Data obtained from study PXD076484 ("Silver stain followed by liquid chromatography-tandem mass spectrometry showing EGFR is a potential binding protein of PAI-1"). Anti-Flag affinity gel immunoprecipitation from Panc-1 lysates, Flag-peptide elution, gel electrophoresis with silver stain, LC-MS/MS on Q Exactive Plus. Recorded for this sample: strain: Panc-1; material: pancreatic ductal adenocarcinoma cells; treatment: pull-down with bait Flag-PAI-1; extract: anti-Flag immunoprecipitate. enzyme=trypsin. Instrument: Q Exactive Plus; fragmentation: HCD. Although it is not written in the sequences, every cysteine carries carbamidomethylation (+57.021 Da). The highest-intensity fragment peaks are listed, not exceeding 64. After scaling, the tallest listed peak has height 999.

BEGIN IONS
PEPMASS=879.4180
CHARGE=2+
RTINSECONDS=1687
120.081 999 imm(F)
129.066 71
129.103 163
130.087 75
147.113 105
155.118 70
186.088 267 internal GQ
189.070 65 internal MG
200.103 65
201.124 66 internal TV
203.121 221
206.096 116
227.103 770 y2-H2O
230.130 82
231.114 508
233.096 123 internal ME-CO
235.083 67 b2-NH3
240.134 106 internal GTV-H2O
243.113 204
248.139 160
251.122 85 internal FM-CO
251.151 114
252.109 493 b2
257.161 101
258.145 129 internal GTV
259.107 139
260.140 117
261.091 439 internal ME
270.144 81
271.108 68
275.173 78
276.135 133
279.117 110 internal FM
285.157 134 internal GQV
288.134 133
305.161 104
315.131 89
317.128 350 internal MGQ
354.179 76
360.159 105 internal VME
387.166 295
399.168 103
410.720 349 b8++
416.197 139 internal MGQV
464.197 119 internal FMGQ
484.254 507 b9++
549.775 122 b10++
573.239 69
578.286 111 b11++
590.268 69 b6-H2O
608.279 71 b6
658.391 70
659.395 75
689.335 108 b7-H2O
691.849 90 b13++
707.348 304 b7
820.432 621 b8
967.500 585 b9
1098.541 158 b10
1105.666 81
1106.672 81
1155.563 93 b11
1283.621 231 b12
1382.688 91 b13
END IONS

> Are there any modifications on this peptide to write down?
The answer is no.

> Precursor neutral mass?
1756.821 Da, calculated as (m/z − 1.00728) × 2.

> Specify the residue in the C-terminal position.
That is proline (P).

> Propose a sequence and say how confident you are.
- HNPTGTVLFMGQVMEP (0.90)

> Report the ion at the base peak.
Peak m/z 120.081 -> imm(F): the immonium ion of phenylalanine.

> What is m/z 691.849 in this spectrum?
Ion: b13++. m/z: 691.849. Corresponds to the first 13 residues (HNPTGTVLFMGQV), charge 2+.